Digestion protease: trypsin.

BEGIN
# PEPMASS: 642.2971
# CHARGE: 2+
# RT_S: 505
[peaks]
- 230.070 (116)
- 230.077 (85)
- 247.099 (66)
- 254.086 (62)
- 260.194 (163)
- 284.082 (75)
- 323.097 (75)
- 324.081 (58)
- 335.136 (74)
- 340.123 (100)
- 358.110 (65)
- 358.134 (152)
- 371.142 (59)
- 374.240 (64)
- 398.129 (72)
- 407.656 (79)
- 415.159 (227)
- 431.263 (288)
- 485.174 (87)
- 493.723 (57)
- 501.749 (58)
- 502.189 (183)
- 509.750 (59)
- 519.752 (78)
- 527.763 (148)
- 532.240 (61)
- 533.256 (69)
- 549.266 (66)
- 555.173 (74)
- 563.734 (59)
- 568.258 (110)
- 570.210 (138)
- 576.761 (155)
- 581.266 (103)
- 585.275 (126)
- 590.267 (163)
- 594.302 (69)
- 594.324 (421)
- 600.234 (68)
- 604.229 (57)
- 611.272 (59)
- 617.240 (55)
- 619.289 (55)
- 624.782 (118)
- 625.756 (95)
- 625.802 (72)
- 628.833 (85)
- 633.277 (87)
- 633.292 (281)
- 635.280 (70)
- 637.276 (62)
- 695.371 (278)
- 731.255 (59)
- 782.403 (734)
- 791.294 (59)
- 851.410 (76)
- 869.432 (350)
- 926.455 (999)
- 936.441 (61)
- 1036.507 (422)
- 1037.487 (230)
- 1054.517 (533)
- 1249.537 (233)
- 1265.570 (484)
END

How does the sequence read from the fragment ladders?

The precursor, m/z 642.2971 with charge state 2+, has neutral mass 1282.580 Da.

y-ion series, C-terminus onward, starting at 19.018 (water plus a proton):
y2 260.194: +241.176 = a gap that fits K + L/I (order open)
y3 374.240: +114.046 = N
y4 431.263: +57.023 = G
y5 594.324: +163.061 = Y
y6 695.371: +101.047 = T
y7 782.403: +87.032 = S
y8 869.432: +87.029 = S
y9 926.455: +57.023 = G
y10 1054.517: +128.062 = Q
Taking the last y ion from MH+ leaves 229.07 = a gap that fits D + N (order open)

We read the b series from the N-terminus, starting from a proton (1.007):
b2 230.077: +229.070 = a gap that fits D + N (order open)
b3 358.134: +128.057 = Q
b4 415.159: +57.025 = G
b5 502.189: +87.030 = S

Partial sequence: {229.070}QGSSTYGN{241.176}.

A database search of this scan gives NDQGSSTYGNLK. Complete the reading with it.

The gap of 229.070 is ND, calculated 229.070.
The gap of 241.176 is LK, calculated 241.179.
Calculated mass 1282.579 Da; observed 1282.580 Da.

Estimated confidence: 0.99
Peak assignments:
| m/z | ion |
|---|---|
| 230.08 | b(2) |
| 260.19 | y(2) |
| 335.14 | YGN internal |
| 340.12 | b(3)-H2O |
| 358.13 | b(3) |
| 374.24 | y(3) |
| 398.13 | b(4)-NH3 |
| 415.16 | b(4) |
| 431.26 | y(4) |
| 502.19 | b(5) |
| 527.76 | y(10)^2 |
| 576.76 | y(11)-NH3^2 |
| 585.28 | y(11)^2 |
| 594.32 | y(5) |
| 633.29 | prec-H2O^2 |
| 695.37 | y(6) |
| 782.40 | y(7) |
| 869.43 | y(8) |
| 926.46 | y(9) |
| 1036.51 | y(10)-H2O |
| 1037.49 | y(10)-NH3 |
| 1054.52 | y(10) |